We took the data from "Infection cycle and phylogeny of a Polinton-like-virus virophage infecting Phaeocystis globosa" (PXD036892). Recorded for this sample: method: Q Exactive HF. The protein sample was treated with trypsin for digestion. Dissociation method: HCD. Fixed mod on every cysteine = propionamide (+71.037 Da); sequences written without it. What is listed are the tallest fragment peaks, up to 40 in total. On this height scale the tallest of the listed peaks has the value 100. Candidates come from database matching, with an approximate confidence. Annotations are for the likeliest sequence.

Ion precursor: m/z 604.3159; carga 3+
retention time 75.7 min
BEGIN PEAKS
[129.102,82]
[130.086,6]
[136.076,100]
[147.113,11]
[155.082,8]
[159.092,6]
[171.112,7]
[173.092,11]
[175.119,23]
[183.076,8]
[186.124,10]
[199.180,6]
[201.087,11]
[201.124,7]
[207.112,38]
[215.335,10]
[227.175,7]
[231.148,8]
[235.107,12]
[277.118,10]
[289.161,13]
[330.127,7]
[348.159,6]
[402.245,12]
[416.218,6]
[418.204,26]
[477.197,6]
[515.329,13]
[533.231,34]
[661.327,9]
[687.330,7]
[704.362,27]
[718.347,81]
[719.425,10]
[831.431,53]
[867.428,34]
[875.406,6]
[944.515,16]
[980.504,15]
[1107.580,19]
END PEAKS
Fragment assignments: y(1) +R at 175.119, y(3) +GG at 289.161, y(4) +E at 418.204, y(5) +D at 533.231, y(6) +K at 661.327, y(7) +G at 718.347, y(8) +L at 831.431, y(8)++ at 416.218, y(9) +I at 944.515, y(10) +Y at 1107.580, b(6) at 704.362, b(7) +Y at 867.428, b(8) +I at 980.504, b(6)-NH3 at 687.330, int(LG) at 171.112, int(EA-CO) at 173.092, int(EA-H2O) at 183.076, int(GK) at 186.124, int(IL-CO) at 199.180, int(EA) at 201.087, int(IL) at 227.175, int(FE) at 277.118, int(EAE) at 330.127, int(FEAE) at 477.197, imm. Y at 136.076
First choice: KFEAEVYILGKDEGGR
Match confidence: very high
Modifications: none | Theoretical neutral mass: 1809.9261 Da | Matched intensity: 70% | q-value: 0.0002 | Observed mass: 1809.926 Da | Order not fixed by the main ion series: K1-V6